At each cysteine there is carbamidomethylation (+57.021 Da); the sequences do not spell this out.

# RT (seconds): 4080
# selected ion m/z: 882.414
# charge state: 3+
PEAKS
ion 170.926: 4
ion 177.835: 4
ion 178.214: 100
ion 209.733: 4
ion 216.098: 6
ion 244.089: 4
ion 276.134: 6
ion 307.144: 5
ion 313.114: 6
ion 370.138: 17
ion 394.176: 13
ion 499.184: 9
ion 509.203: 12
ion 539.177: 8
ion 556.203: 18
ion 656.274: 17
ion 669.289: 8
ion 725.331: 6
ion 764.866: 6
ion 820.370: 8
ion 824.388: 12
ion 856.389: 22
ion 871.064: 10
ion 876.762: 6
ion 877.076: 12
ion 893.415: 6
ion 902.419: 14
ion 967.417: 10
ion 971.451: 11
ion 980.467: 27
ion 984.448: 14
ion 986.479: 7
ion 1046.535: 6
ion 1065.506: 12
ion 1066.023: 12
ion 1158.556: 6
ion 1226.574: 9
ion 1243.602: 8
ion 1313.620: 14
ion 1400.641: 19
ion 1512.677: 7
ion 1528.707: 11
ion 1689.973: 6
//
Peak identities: 307.144 = y2; 394.176 = y3; 509.203 = y4; 656.274 = y5; 856.389 = y7; 984.448 = y8; 1226.574 = y9; 1313.620 = y10; 1400.641 = y11; 1528.707 = y12; 764.866 = y12(2+); 902.419 = y14(2+); 980.467 = y16(2+); 1065.506 = y18(2+); 1158.556 = y20(2+); 216.098 = b2; 967.417 = y8-17; 820.370 = y13-17(2+); 893.415 = y14-18(2+); 313.114 = b3-17; 370.138 = b4-17; 499.184 = b5-17; 556.203 = b6-17; 669.289 = b7-17; 725.331 = b8-18; 824.388 = b9-18; 971.451 = b10-18; 986.479 = b18-18(2+); 276.134 = internal FQ
Best match: QSNGEGIGVFQQSSK(+114.04)QSLFDSCK (confident)
Share of listed intensity explained: 63%
Bond coverage: 15 of 22
Source protein: Solute carrier family 15 member 4 (SLC15A4, Q8N697)
Protein positions: 278-300
Neutral mass: 2644.220 Da
Residues whose order the peaks leave open: Q1-S2, G4-E5, G6-I7, G8-V9, F10-Q11, S17-L18, C22-K23

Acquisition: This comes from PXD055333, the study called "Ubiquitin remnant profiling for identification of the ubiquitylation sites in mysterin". The sample was sourced from Homo sapiens. Recorded for this sample: strain: HEK293T; material: cells; genotype: mysterin ATPase mutant (K2426A/K2775A) overexpression; extract: K-ε-GG ubiquitin remnant peptide enrichment. The digesting enzyme was trypsin. MS2 spectra: HCD, acquired on Orbitrap Fusion Lumos.